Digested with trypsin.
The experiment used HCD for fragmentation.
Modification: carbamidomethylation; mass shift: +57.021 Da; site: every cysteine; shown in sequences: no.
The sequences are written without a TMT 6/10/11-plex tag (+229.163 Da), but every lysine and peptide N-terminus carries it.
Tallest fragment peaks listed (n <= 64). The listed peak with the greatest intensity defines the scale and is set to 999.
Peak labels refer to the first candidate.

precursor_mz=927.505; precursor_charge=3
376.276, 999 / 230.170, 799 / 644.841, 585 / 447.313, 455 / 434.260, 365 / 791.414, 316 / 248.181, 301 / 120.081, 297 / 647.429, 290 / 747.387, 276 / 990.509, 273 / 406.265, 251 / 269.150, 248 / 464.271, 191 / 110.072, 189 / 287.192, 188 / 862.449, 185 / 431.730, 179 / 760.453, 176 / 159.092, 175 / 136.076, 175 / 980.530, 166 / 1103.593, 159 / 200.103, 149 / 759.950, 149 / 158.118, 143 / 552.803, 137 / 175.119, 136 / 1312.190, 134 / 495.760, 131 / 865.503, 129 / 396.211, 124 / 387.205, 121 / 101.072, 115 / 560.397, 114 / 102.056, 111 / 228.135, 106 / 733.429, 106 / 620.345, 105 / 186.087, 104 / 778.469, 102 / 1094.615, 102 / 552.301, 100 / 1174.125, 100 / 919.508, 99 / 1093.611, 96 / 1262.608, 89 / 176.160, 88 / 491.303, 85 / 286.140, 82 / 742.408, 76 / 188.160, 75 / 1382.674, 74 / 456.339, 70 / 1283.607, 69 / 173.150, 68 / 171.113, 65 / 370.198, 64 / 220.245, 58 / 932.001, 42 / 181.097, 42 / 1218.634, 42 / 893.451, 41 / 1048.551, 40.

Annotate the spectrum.
y1: 376.276
y2: 491.303
y3: 620.345
y4: 733.429
y5: 919.508
y6: 1048.551
y8^2: 759.950
y16^2: 1174.125
b1: 287.192
b2: 434.260
b5: 747.387
b10: 1262.608
a2: 406.265
E immonium: 102.056
F immonium: 120.081
W immonium: 159.092
tag ion: 230.170
y8^2 isotope: 760.453

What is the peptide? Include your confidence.
GFPTDATLDDIKEWLEDK (prob. 0.99)
Probable co-eluting peptide: YAPTEAQLNAVDALIDSMSLAK/3 at m/z 927.17, with y2 447.313, b2 464.271, y3 560.397, y4 647.429, y5 778.469, b5 791.414, b6 862.449, y6 865.503, y7 980.530, b7 990.509, y8 1093.611, b8 1103.593